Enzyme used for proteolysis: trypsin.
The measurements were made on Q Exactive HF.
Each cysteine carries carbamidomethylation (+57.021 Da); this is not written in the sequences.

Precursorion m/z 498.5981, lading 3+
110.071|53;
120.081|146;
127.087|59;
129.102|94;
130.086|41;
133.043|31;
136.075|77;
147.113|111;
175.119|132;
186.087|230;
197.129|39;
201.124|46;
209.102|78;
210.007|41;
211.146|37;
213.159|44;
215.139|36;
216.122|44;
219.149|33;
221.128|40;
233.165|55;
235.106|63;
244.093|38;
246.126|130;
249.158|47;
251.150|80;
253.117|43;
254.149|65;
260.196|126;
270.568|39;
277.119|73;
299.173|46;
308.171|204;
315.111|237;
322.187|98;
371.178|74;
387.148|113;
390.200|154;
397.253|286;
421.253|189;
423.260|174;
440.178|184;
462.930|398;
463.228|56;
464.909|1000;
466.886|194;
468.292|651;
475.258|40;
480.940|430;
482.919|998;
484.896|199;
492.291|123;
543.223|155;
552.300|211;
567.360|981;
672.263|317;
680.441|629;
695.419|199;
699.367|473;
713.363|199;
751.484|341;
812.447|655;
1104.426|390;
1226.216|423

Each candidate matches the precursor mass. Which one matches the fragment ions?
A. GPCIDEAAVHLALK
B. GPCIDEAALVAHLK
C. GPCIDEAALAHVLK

Pick B, GPCIDEAALVAHLK.

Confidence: very strong, 99%
Explained peaks: imm(H) at 110.071, a2 at 127.087, y1-H2O at 129.102, y1-NH3 at 130.086, imm(C(cam)) at 133.043, y1 at 147.113, y2 at 260.196, int VAH at 308.171, b3 at 315.111, int AHL at 322.187, int DEAA at 387.148, y3 at 397.253, int LVAH at 421.253, y4 at 468.292, b5 at 543.223, y5 at 567.360, b6 at 672.263, y6 at 680.441, y7 at 751.484
Looks chimeric with: GQLFEYLK, charge 2, m/z 499.27; its peaks: b2 at 186.087, b3 at 299.173, y3 at 423.260, y4 at 552.300, y5 at 699.367